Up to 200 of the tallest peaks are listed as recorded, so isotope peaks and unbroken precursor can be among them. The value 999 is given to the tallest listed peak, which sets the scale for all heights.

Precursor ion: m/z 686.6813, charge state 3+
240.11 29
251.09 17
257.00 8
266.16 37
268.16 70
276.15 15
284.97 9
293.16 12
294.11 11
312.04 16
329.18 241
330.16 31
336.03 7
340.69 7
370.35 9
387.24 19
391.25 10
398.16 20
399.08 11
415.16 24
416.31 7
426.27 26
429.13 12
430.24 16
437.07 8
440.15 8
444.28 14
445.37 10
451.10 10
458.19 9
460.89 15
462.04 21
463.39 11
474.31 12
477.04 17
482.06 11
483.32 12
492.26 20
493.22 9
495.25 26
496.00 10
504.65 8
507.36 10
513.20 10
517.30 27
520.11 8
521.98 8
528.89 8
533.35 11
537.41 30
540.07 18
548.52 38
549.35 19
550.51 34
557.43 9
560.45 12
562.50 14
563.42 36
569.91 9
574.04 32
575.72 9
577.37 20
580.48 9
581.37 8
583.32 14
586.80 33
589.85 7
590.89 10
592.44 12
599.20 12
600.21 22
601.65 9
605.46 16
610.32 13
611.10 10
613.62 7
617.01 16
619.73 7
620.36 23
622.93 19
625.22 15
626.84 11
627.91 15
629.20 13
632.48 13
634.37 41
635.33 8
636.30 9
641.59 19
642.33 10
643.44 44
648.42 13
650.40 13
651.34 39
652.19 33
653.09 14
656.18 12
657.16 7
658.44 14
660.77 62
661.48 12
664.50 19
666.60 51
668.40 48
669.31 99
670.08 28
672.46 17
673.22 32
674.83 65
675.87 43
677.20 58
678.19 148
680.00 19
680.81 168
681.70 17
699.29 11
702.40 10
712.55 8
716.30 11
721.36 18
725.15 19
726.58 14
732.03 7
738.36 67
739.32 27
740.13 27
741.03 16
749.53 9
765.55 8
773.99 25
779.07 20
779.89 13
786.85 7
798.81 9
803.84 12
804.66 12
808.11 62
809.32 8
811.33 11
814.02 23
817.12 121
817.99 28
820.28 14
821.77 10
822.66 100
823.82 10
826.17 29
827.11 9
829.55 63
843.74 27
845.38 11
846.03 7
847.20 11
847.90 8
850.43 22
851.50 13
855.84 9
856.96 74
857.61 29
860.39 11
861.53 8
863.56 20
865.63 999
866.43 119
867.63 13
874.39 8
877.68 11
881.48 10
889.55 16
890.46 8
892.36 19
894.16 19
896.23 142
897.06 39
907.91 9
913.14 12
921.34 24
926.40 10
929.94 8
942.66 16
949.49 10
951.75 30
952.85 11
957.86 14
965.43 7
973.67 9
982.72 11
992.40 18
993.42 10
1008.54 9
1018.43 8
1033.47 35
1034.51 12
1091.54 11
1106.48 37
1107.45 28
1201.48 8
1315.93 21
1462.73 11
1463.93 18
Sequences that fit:
1) [-17.0265]-QRFPPETGHPSLQRDGPR, probability 99%
Mods: cyclisation to pyroglutamate on the N-terminus; Chemical formula: C89H136N30O27; Theoretical neutral mass: 2057.0191 Da; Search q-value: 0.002; Species: Mus musculus; Measured neutral mass: 2057.022 Da; Residues whose order the peaks leave open: Q1-R2, P5-E6, T7-H9, P10-R14, G16-R18
Assignments: {"865.63": "b15++", "329.18": "y3", "680.81": "prec-H2O+++", "896.23": "y16++ or b8", "822.66": "y15++", "268.16": "b2", "738.36": "b6", "660.77": "y12++", "808.11": "b14++", "1033.47": "b9", "240.11": "a2", "517.30": "b9++", "739.32": "b6 isotope", "495.25": "b4-NH3", "426.27": "y4-H2O", "773.99": "y14++", "415.16": "b3", "398.16": "b3-NH3", "1034.51": "b9 isotope", "416.31": "b3 isotope"}

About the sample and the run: Material from Mus musculus was analysed. Experimental condition: material: purified recombinant protein (ISM1-His); genotype: recombinant His-tagged Ism1; method: LC-MS, 6220 time-of-flight. Proteolysis: trypsin. How were the ions fragmented? By CID. Fragment masses are of low resolution, good to about 0.5 m/z.